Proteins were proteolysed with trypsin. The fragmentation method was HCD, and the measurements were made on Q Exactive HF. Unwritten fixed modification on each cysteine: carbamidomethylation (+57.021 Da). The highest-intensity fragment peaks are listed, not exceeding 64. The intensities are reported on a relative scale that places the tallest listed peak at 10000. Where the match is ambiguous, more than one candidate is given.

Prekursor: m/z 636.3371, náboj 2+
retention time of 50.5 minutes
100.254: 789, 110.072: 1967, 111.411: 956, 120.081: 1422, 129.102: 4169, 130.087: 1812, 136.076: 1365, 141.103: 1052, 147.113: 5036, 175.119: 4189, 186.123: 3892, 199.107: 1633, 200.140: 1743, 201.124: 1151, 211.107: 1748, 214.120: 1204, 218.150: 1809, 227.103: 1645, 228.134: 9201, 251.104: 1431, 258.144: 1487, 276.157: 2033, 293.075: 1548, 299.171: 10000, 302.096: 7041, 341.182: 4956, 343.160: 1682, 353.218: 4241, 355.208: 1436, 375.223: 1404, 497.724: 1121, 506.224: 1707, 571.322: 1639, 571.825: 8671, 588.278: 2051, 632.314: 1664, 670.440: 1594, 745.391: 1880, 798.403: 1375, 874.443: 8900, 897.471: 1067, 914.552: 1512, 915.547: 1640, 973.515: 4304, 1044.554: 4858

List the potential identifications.
LNAVELNYHAK (90%)

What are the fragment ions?
299.171 -> b3 | 228.134 -> b2 | 874.443 -> y7 | 147.113 -> y1 | 1044.554 -> y9 | 973.515 -> y8 | 129.102 -> y1-H2O | 110.072 -> imm(H) | 745.391 -> y6 | 130.087 -> y1-NH3 | 218.150 -> y2 | 211.107 -> b2-NH3 | 200.140 -> a2 | 632.314 -> y5 | 355.208 -> y3 | 136.076 -> imm(Y) | 201.124 -> y2-NH3

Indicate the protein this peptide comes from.
Elongation factor 4 (lepA, A0A3S6QQD7, Liquorilactobacillus hordei), residues 65 to 75.

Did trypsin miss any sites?
There are none.

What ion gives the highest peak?
m/z 299.171 is assigned as b3, that is, the first 3 residues (LNA), charge 1+.

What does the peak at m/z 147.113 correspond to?
The identity of the m/z 147.113 peak is y1: the last residue (K), charge 1+.